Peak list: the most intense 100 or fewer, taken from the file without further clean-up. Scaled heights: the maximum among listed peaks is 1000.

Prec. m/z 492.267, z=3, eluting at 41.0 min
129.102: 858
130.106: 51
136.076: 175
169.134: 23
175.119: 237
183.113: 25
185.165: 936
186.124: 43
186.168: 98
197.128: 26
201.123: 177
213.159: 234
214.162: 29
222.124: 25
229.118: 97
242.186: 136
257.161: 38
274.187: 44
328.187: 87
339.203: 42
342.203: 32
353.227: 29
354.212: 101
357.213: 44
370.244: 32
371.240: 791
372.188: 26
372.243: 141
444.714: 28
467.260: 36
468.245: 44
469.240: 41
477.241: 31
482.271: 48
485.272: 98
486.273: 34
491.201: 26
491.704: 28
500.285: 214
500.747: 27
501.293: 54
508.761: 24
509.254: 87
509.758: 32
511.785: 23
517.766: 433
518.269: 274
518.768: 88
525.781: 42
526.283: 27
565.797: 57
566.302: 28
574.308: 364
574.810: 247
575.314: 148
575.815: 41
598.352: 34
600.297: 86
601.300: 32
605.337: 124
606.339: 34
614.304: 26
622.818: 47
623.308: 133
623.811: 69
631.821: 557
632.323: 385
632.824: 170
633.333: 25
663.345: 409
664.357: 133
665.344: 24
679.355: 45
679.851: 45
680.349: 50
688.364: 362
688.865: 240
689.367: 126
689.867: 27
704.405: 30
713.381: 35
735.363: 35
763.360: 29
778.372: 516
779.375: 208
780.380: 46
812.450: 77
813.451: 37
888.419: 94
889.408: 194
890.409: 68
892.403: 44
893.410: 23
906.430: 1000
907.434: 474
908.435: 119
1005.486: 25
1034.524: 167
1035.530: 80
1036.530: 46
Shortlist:
- VLDLKQDYEPVR, probability 99%
Mods: none | Cleavages seen: 11 of 11 | Protein: Plasma membrane calcium-transporting ATPase 2 (ATP2B2, Q01814) | Position in protein: 577-588 | Observed mass: 1473.779 Da
Assignments: 175.119 is y1, 274.187 is y2, 371.240 is y3, 186.124 is y3 2+, 500.285 is y4, 663.345 is y5, 778.372 is y6, 906.430 is y7, 1034.524 is y8, 517.766 is y8 2+, 574.308 is y9 2+, 631.821 is y10 2+, 688.364 is y11 2+, 213.159 is b2, 328.187 is b3, 812.450 is b7, 257.161 is y2-NH3, 353.227 is y3-H2O, 354.212 is y3-NH3, 482.271 is y4-H2O, 888.419 is y7-H2O, 889.408 is y7-NH3, 444.714 is y7-H2O 2+, 508.761 is y8-H2O 2+, 509.254 is y8-NH3 2+, 565.797 is y9-NH3 2+, 622.818 is y10-H2O 2+, 623.308 is y10-NH3 2+, 679.355 is y11-H2O 2+, 679.851 is y11-NH3 2+, 185.165 is a2, 169.134 is PV-CO internal, 197.128 is PV internal, 201.123 is LD-CO internal, 229.118 is LD internal, 242.186 is LK internal, 342.203 is LDL internal, 357.213 is DLK internal, 370.244 is LKQ internal, 372.188 is KQD internal, 485.272 is DLKQ internal, 136.076 is imm. Y, 186.168 is a2 isotope, 214.162 is b2 isotope, 372.243 is y3 isotope, 486.273 is DLKQ internal isotope, 501.293 is y4 isotope, 509.758 is y8-NH3 2+ isotope, 518.269 is y8 2+ isotope, 518.768 is y8 2+ 2nd isotope, 566.302 is y9-NH3 2+ isotope, 574.810 is y9 2+ isotope, 575.314 is y9 2+ 2nd isotope, 575.815 is y9 2+ 3rd isotope, 623.811 is y10-NH3 2+ isotope, 632.323 is y10 2+ isotope, 632.824 is y10 2+ 2nd isotope, 680.349 is y11-NH3 2+ isotope, 688.865 is y11 2+ isotope, 689.367 is y11 2+ 2nd isotope, 689.867 is y11 2+ 3rd isotope, 779.375 is y6 isotope, 780.380 is y6 2nd isotope, 813.451 is b7 isotope, 890.409 is y7-NH3 isotope, 907.434 is y7 isotope, 908.435 is y7 2nd isotope, 1035.530 is y8 isotope, 1036.530 is y8 2nd isotope

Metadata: organism=Homo sapiens. Note that fragmentation was by HCD.